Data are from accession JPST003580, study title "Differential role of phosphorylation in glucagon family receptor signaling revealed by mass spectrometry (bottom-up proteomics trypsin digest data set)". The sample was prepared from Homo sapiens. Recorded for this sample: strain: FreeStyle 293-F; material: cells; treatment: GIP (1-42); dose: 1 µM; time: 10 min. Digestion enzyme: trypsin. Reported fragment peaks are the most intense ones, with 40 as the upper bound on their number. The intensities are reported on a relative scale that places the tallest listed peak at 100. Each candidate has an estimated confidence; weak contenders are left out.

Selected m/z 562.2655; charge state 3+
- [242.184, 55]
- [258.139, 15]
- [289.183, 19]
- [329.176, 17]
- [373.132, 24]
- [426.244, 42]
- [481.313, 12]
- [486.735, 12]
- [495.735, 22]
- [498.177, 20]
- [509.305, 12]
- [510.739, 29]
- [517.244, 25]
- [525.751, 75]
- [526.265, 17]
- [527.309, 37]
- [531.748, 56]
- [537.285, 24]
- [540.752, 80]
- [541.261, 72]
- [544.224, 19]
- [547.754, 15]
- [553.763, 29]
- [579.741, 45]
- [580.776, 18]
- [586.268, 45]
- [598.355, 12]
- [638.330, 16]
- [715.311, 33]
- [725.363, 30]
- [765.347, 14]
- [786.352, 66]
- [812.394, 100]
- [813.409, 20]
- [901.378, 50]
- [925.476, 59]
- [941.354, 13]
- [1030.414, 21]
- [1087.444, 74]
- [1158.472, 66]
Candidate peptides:
* (cam)-VLTGVAGEDAEC(cam)HAAK (confidence 0.60)
* another sequence or form (confidence 0.40)
Measured neutral mass: 1683.775 Da
Annotated peaks: 242.184 (a2), 289.183 (y3), 373.132 (AGED internal), 426.244 (y4), 509.305 (b5-H2O), 527.309 (b5), 544.224 (y10^2), 579.741 (y11^2), 586.268 (y5), 598.355 (b6), 715.311 (y6), 786.352 (y7), 901.378 (y8), 1030.414 (y9), 1087.444 (y10), 1158.472 (y11)